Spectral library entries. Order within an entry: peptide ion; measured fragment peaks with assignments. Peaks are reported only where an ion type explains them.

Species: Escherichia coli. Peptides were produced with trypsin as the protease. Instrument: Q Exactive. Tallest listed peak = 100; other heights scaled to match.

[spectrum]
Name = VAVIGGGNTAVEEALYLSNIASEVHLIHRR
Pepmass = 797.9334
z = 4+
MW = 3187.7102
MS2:
(904.501 : 100.0) (y15++), (1126.103 : 63.4) (y19++ M+1), (822.969 : 59.5) (y14++), (766.426 : 57.8) (y13++), (270.181 : 35.5) (b3+), (1125.605 : 34.0) (y19++),
(171.113 : 30.7) (b2+), (961.041 : 29.9) (y16++), (996.564 : 29.3) (y17++), (1175.139 : 27.5) (y20++), (1061.081 : 24.0) (y18++), (136.076 : 19.8) (Y immonium),
(175.119 : 12.8) (y1+), (609.346 : 12.5) (y10++), (1210.649 : 12.5) (y21++), (723.414 : 11.8) (y12++ M+1), (769.422 : 9.8) (b9+), (1116.592 : 9.3) (y19-H2O++),
(722.914 : 8.8) (y12++), (1403.727 : 8.7) (y26++), (1052.578 : 8.4) (y18-NH3++), (1068.571 : 8.3) (b12+), (952.529 : 8.0) (y16-NH3++), (143.118 : 7.9) (a2+),
(814.461 : 7.7) (y14-NH3++), (840.457 : 7.3) (b10+), (895.989 : 7.2) (y15-NH3++), (822.454 : 7.2) (b10-H2O+), (668.375 : 5.6) (b8+), (383.265 : 5.4) (b4+)
Posterior probability: 99%

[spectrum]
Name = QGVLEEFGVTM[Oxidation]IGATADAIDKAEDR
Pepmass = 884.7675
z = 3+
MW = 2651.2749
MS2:
(1332.639 : 100.0) (y13+), (285.155 : 75.5) (b3+), (618.320 : 56.7) (y5+), (1204.582 : 55.4) (y11+), (1032.496 : 43.0) (y9+), (917.470 : 37.5) (y8+),
(733.347 : 37.0) (y6+), (186.087 : 32.7) (b2+), (1103.535 : 32.3) (y10+), (175.119 : 32.3) (y1+), (243.134 : 26.5) (int LE), (268.128 : 25.1) (b3-NH3+),
(1275.616 : 24.1) (y12+), (1445.721 : 23.4) (y14+), (490.226 : 21.3) (y4+), (381.213 : 18.8) (b4-NH3+), (249.090 : 18.4) (int TM[Oxidation]), (723.366 : 18.4) (y14++),
(267.145 : 17.5) (b3-H2O+), (259.092 : 16.4) (int EE), (925.451 : 15.3) (y18++), (372.176 : 14.8) (int LEE), (510.256 : 14.5) (b5-NH3+), (842.403 : 14.1) (b8-H2O+),
(290.146 : 14.0) (y2+), (638.313 : 13.9) (y12++), (998.980 : 13.1) (y19++), (1528.764 : 11.6) (y15-CH4SO+), (846.431 : 11.5) (y7+), (847.409 : 11.3) (y16++),
(815.409 : 9.7) (y16-CH4SO++), (1693.795 : 9.0) (y16+), (1042.519 : 8.5) (b10-H2O+), (419.191 : 8.2) (y3+), (959.485 : 8.0) (b9+), (941.474 : 7.8) (b9-H2O+),
(359.155 : 7.6) (int ATAD), (257.161 : 7.5) (a3+), (1629.812 : 7.5) (y16-CH4SO+), (509.271 : 7.4) (b5-H2O+), (785.384 : 7.2) (b7-H2O+), (120.081 : 7.1) (F immonium)
Posterior probability: 99%

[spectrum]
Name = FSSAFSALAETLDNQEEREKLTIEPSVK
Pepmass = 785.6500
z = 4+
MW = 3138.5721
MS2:
(120.081 : 100.0) (F immonium), (430.266 : 69.0) (y4+), (1165.098 : 67.6) (y20++), (1065.559 : 54.5) (y18++ M+1), (1130.080 : 48.6) (y19++ M+1), (207.113 : 46.2) (a2+),
(1065.057 : 33.0) (y18++), (1015.037 : 26.4) (y17++ M+1), (1129.580 : 26.3) (y19++), (235.108 : 26.1) (b2+), (288.134 : 25.2) (int SAF-H2O), (1221.640 : 24.2) (y21++),
(900.981 : 23.9) (y15++ M+1), (1014.536 : 18.9) (y17++), (217.097 : 18.6) (b2-H2O+), (1257.157 : 16.6) (y22++), (900.480 : 16.4) (y15++), (304.129 : 16.2) (b3-H2O+),
(1300.674 : 15.8) (y23++), (272.160 : 15.3) (int SAL), (957.992 : 13.9) (y16++), (393.176 : 13.8) (b4+), (306.145 : 13.5) (int SAF), (129.102 : 12.5) (y1-H2O+),
(375.166 : 12.4) (b4-H2O+), (147.113 : 11.3) (y1+), (185.128 : 10.3) (int AL), (559.309 : 10.2) (y5+), (1156.594 : 9.0) (y20-NH3++), (773.440 : 8.8) (y7+),
(1056.549 : 8.3) (y18-NH3++), (777.067 : 8.1) (y20+++), (159.076 : 7.8) (int SA), (201.087 : 7.8) (int AE), (1120.573 : 7.5) (y19-H2O++), (843.453 : 7.2) (y14++),
(365.182 : 7.0) (a4+), (672.392 : 6.5) (y6+), (131.082 : 6.1) (int SA-CO), (541.298 : 6.1) (y5-H2O+), (256.165 : 5.8) (int ALA)
Posterior probability: 99%

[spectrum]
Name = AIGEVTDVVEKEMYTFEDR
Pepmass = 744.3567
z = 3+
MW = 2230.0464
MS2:
(157.134 : 100.0) (a2+), (1024.471 : 55.7) (y17++ M+1), (1023.970 : 36.5) (y17++), (185.128 : 30.2) (b2+), (1090.453 : 27.0) (y8+), (1347.582 : 26.0) (y10+),
(1219.547 : 24.9) (y9+ M+1), (931.437 : 22.6) (y15++ M+1), (1218.547 : 22.5) (y9+), (961.410 : 21.1) (y7+), (1446.658 : 20.7) (y11+), (316.150 : 20.0) (int VTD),
(830.369 : 19.6) (y6+), (187.071 : 18.4) (int GE), (175.119 : 17.3) (y1+), (667.306 : 16.9) (y5+), (881.406 : 16.2) (y14++), (290.146 : 13.3) (y2+),
(240.134 : 13.0) (int EK-H2O), (242.150 : 12.2) (b3+), (286.139 : 12.0) (int GEV), (566.258 : 11.9) (y4+), (930.939 : 11.5) (y15++), (171.113 : 11.0) (int IG),
(120.081 : 10.0) (F immonium), (136.076 : 9.3) (Y immonium), (773.368 : 9.0) (y12++), (229.118 : 8.3) (int EV), (415.218 : 7.7) (int VTDV), (201.123 : 7.4) (int VT),
(1545.737 : 7.4) (y12+), (159.077 : 7.1) (int GE-CO), (300.155 : 6.6) (int IGE), (143.118 : 6.3) (int IG-CO), (258.146 : 5.8) (int EK)
Posterior probability: 99%

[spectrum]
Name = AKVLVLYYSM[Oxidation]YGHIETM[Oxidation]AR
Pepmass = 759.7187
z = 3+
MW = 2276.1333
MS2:
(200.139 : 100.0) (b2+), (299.208 : 59.4) (b3+), (851.897 : 44.5) (y14-CH4SO++), (930.451 : 42.3) (y8+), (623.283 : 39.7) (y5+), (827.355 : 37.2) (y13++),
(713.824 : 36.6) (y12-CH4SO++), (795.354 : 36.5) (y13-CH4SO++), (412.291 : 34.7) (b4+), (883.899 : 32.7) (y14++), (866.450 : 32.1) (y8-CH4SO+), (136.076 : 31.9) (Y immonium),
(1263.584 : 31.5) (y11-CH4SO+), (901.934 : 31.2) (y15-CH4SO++ M+1), (1029.512 : 30.8) (y9-CH4SO+), (312.228 : 29.0) (int VLV), (281.197 : 28.2) (b3-H2O+), (326.244 : 27.6) (int LVL),
(933.431 : 27.2) (y15++), (736.365 : 26.4) (y6+), (1093.511 : 26.1) (y9+), (901.431 : 24.5) (y15-CH4SO++), (1427.642 : 23.8) (y12-CH4SO+ M+1), (1426.643 : 23.4) (y12-CH4SO+),
(672.369 : 21.2) (y6-CH4SO+), (745.823 : 21.2) (y12++), (511.360 : 20.7) (b5+), (559.283 : 20.3) (y5-CH4SO+), (809.423 : 18.4) (y7-CH4SO+), (873.426 : 17.3) (y7+),
(1176.551 : 17.1) (y10-CH4SO+), (483.366 : 15.5) (a5+), (341.255 : 15.4) (int KVL), (384.297 : 14.5) (a4+), (175.119 : 14.2) (y1+), (376.222 : 13.9) (int VLY),
(282.181 : 13.9) (b3-NH3+), (430.241 : 13.6) (y4-CH4SO+), (1327.574 : 13.2) (y11+)
Posterior probability: 99%

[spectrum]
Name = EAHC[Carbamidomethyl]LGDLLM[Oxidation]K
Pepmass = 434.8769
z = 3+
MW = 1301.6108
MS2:
(110.072 : 100.0) (H immonium), (294.148 : 89.7) (y2+), (407.232 : 82.9) (y3+), (320.135 : 79.0) (b3-H2O+), (480.166 : 75.8) (b4-H2O+), (129.102 : 61.6) (y1-H2O+),
(230.150 : 44.7) (y2-CH4SO+), (147.113 : 39.0) (y1+), (765.299 : 38.5) (b7-H2O+), (593.251 : 37.6) (b5-H2O+), (286.140 : 30.0) (int LGD), (343.234 : 26.0) (y3-CH4SO+),
(520.316 : 25.2) (y4+), (635.344 : 23.0) (y5+), (338.146 : 19.6) (b3+), (650.272 : 19.3) (b6-H2O+), (130.086 : 18.8) (y1-NH3+), (102.055 : 18.8) (a1+),
(692.364 : 17.2) (y6+), (133.043 : 16.0) (C(cam) immonium), (571.345 : 15.9) (y5-CH4SO+), (783.308 : 15.8) (b7+), (456.318 : 14.7) (y4-CH4SO+), (628.368 : 14.3) (y6-CH4SO+),
(276.137 : 11.5) (y2-H2O+), (399.225 : 10.7) (int LGDL)
Posterior probability: 99%